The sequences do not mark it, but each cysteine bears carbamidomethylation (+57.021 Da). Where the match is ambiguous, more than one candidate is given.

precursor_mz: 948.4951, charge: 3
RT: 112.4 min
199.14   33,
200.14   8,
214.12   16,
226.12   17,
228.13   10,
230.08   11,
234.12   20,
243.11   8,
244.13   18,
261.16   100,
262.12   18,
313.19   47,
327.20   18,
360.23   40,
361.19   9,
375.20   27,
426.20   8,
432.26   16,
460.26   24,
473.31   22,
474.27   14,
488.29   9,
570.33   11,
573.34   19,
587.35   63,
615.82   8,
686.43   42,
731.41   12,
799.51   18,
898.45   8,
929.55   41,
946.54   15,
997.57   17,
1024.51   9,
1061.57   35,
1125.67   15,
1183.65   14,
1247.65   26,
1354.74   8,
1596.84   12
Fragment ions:
261.16 y2 +NK
360.23 y3 +V
473.31 y4 +L
587.35 y5 +N
799.51 y7 +LV
946.54 y8 +M[Oxidation]
1061.57 y9 +D
1247.65 y10 +W
199.14 b2 +VV
313.19 b3 +N
460.26 b4 +F
573.34 b5 +L
686.43 b6 +L
929.55 b8 +KD
1125.67 b10 +PV
1354.74 b12 +ND
1596.84 b15 +GGQ
244.13 y2-NH3
570.33 y5-NH3
997.57 y9-CH4SO
1183.65 y10-CH4SO
615.82 y10-NH3^2
432.26 a4
200.14 internal NL-CO
214.12 internal VN
228.13 internal NL
230.08 internal ND
234.12 internal NF-CO
243.11 internal GGQ
262.12 internal NF
327.20 internal LVN
361.19 internal VNF
375.20 internal NFL
426.20 internal DPVN
488.29 internal NFLL
Best match: VVNFLLKDPVNDGGQWDM[Oxidation]LVNLVNK (prob. 99%)
Mods: oxidation on M18; Theoretical neutral mass: 2842.4688 Da; Precursor error: -1.9 ppm; Cleavages seen: 16 of 24; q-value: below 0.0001; Precursor neutral mass: 2842.463 Da

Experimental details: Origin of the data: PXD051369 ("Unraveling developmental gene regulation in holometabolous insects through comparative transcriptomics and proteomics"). The specimen is from Bombyx mori. The sample: material: whole animal; time: pupa, day 3 post-pupation; stage: pupa. Proteins were digested with trypsin. Acquisition: HCD on Orbitrap Exploris 480.